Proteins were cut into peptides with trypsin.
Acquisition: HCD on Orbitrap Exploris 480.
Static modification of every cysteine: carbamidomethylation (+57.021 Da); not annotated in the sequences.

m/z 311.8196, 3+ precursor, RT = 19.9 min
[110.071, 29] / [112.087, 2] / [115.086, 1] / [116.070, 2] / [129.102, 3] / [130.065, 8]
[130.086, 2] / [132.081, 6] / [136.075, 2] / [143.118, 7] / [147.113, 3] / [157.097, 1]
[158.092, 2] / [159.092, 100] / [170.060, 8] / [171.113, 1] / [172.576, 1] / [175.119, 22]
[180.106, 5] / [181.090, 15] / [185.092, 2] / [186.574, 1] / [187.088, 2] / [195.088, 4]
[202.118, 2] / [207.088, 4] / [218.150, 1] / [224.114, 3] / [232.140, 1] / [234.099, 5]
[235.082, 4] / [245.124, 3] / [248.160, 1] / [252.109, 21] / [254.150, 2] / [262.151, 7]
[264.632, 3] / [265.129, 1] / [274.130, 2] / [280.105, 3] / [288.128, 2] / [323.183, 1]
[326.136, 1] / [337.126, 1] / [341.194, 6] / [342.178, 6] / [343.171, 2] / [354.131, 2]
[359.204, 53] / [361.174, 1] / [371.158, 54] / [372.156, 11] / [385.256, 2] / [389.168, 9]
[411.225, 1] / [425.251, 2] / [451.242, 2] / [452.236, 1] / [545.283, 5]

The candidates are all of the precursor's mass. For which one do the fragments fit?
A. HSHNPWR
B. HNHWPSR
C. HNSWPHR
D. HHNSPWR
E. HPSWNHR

Best fit: B

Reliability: 0.99
Ion assignments: 175.119 [y1] | 262.151 [y2] | 359.204 [y3] | 180.106 [y3++] | 545.283 [y4] | 252.109 [b2] | 389.168 [b3] | 195.088 [b3++] | 288.128 [b4++] | 158.092 [y1-NH3] | 245.124 [y2-NH3] | 341.194 [y3-H2O] | 342.178 [y3-NH3] | 264.632 [y4-NH3++] | 234.099 [b2-H2O] | 235.082 [b2-NH3] | 371.158 [b3-H2O] | 186.574 [b3-NH3++] | 224.114 [a2] | 361.174 [a3] | 157.097 [int. PS-CO] | 185.092 [int. PS] | 110.071 [Imm-H] | 112.087 [Imm-R-NH3] | 159.092 [Imm-W]